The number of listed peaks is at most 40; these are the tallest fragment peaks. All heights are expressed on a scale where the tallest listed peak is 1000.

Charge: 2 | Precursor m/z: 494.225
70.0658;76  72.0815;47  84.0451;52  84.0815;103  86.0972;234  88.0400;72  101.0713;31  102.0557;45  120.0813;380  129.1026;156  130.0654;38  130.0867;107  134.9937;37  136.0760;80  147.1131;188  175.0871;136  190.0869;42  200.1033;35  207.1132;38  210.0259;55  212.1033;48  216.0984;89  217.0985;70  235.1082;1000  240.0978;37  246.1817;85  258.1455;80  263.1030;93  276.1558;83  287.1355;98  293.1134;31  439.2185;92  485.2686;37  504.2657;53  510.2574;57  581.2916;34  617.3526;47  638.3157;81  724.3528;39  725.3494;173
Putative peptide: DFSGAAYEK, confident
Molecular formula: C44H62N10O16; Theoretical neutral mass: 986.4345 Da; Explained intensity: 73%; Bonds covered: 7 of 8; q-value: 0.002; Peptide ends: one end was not made by the enzyme; Order not fixed by the main ion series: D1-F2
Fragment annotation:
* 84.0451 = imm. E-H2O
* 84.0815 = imm. K-NH3
* 88.0400 = a1
* 102.0557 = imm. E
* 120.0813 = imm. F
* 129.1026 = y1-H2O
* 130.0867 = y1-NH3
* 136.0760 = imm. Y
* 147.1131 = y1
* 200.1033 = int(GAA)
* 216.0984 = int(SGA)
* 235.1082 = a2
* 258.1455 = y2-H2O
* 263.1030 = b2
* 276.1558 = y2
* 287.1355 = int(SGAA)
* 293.1134 = int(YE)
* 439.2185 = y3
* 510.2574 = y4
* 581.2916 = y5
* 638.3157 = y6
* 725.3494 = y7

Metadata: Enzymatic digestion was performed using trypsin. The measurements used Q Exactive HF as the mass spectrometer and HCD for fragmentation.